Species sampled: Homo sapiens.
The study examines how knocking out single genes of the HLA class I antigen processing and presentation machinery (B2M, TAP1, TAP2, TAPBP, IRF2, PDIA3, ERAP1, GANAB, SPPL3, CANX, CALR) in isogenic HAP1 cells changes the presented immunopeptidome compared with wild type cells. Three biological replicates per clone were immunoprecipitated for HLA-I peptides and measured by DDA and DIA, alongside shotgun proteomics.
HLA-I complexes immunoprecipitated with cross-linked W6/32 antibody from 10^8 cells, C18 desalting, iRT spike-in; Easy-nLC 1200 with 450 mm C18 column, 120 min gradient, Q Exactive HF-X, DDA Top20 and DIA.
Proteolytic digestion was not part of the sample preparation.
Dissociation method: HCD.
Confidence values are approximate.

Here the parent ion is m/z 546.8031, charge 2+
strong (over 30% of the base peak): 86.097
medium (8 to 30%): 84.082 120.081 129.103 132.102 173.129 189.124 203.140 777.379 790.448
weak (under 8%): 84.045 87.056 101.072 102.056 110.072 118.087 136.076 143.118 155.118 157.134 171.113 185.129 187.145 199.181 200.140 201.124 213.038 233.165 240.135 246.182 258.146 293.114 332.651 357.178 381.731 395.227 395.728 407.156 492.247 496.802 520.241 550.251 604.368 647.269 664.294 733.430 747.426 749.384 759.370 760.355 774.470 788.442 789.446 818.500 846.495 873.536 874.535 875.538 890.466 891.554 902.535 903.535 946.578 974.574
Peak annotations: Imm-E-H2O (84.05) | Imm-K-NH3 (84.08) | Imm-L/I (86.10) | Imm-N (87.06) | Imm-E (102.06) | y1 (132.10) | Imm-Y (136.08) | y2-H2O (185.13) | y2 (203.14) | b2-H2O (240.14) | b2 (258.15) | int(EY) (293.11) | b5(2+) (332.65) | int(ENI) (357.18) | int(YEN) (407.16) | int(YENI) (520.24) | b4 (550.25) | b5-NH3 (647.27) | b5 (664.29) | a6 (749.38) | b6-H2O (759.37) | b6-NH3 (760.36) | b6 (777.38) | b7 (890.47)
Possible identities:
1) KEYENIIAL - 0.99
Mods: none
Precursor mass error: +4.9 ppm
Matched intensity: 59%
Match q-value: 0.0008
Measured neutral mass: 1091.592 Da